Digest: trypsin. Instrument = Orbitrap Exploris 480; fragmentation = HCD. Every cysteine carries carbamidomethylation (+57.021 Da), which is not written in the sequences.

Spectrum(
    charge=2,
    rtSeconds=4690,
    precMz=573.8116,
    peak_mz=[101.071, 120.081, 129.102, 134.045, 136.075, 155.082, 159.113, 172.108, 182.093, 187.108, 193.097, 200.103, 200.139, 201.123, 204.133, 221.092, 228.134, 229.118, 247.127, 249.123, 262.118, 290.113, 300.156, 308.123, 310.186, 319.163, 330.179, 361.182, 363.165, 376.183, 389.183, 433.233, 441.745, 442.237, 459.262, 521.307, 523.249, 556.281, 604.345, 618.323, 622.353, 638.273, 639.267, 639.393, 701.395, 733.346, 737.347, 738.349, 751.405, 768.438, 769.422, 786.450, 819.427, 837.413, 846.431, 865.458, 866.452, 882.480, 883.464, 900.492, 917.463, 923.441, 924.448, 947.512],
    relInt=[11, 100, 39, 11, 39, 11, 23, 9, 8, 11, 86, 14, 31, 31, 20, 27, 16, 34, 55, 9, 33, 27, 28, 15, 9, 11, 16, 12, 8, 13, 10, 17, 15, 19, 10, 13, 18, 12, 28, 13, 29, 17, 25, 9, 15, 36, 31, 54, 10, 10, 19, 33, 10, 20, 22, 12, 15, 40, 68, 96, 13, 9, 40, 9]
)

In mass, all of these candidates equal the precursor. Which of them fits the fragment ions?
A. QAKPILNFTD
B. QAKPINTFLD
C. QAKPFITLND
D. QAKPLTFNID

Select D (QAKPLTFNID). Matched ions (b and y): 4 for A, 6 for B, 5 for C and 8 for D.

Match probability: 0.99
Fragment assignments:
immonium F	120.08
b8	900.49
b8-17	883.46
y2	247.13
b8-18	882.48
y2-18	229.12
b7	786.45
int. FN	262.12
int. AK	200.14
b6-17	622.35
b8-17^2	442.24
b7-17	769.42
int. NI	228.13
b8-18^2	441.75
b2	200.10
b5-17	521.31
y1	134.05
a1	101.07
b7-18	768.44
y7	819.43
int. PLTF	459.26
a2	172.11
b3-18	310.19
b6	639.39
y8	947.51
int. TF	249.12
int. TFN	363.17
b2-18	182.09